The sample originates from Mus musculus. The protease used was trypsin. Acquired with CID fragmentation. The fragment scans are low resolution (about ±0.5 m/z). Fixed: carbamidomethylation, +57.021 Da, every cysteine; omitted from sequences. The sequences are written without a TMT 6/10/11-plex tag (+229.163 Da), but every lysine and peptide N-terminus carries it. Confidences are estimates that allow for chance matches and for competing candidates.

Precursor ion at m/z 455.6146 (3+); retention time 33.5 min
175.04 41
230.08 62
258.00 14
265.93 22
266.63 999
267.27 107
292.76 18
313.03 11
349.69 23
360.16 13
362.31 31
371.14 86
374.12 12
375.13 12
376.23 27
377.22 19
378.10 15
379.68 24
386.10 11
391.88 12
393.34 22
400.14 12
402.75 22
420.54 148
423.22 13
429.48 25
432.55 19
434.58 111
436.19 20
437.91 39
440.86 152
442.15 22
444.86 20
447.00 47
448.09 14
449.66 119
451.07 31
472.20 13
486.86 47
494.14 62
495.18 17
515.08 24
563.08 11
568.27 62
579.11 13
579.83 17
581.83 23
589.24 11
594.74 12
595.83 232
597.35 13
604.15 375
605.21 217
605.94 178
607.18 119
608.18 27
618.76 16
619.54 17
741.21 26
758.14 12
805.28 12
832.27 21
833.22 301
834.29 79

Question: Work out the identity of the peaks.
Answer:
175.04 → y1
266.63 → y2^2
379.68 → y4^2
486.86 → y6^2
494.14 → b2
833.22 → b5
595.83 → b6^2
371.14 → y4-NH3^2 or y4-H2O^2
449.66 → prec-H2O^3
495.18 → b2 isotope
834.29 → b5 isotope

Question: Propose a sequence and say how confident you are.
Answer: YTLPEKR
Match confidence: highly likely, 90%

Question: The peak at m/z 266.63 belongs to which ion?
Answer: You are looking at y2^2 at m/z 266.63, which corresponds to the last 2 residues (KR), charge 2+.